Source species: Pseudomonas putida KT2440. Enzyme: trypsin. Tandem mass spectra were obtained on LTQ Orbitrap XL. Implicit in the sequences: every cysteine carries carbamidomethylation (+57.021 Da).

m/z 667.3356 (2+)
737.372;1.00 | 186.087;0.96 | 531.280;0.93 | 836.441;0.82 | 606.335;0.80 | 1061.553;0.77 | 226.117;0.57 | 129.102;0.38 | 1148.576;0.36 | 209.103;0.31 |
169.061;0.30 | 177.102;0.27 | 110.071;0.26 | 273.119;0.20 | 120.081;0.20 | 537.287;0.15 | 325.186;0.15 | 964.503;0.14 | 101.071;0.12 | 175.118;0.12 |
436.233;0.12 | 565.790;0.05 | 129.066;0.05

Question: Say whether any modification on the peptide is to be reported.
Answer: No modification to report.

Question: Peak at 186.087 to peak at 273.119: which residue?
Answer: Observed difference: 87.032. Matching residue: serine (S). Residue mass: 87.032.

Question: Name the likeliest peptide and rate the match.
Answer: GQSPQVMGLFNR, 0.99

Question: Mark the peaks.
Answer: 175.118 [y1], 436.233 [y3], 606.335 [y5], 737.372 [y6], 836.441 [y7], 964.503 [y8], 1061.553 [y9], 531.280 [y9^2], 1148.576 [y10], 186.087 [b2], 273.119 [b3], 565.790 [y10-H2O^2], 169.061 [b2-NH3], 226.117 [int. PQ], 325.186 [int. PQV], 101.071 [Imm-Q], 120.081 [Imm-F]

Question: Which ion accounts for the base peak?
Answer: The ion at m/z 737.372 is y6, corresponding to the last 6 residues (MGLFNR), charge 1+.

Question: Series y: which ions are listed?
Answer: y1, y3, y5, y6, y7, y8, y9 and y10.

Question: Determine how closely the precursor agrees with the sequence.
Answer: Calculated m/z 667.3377 implies an error of -3.2 ppm.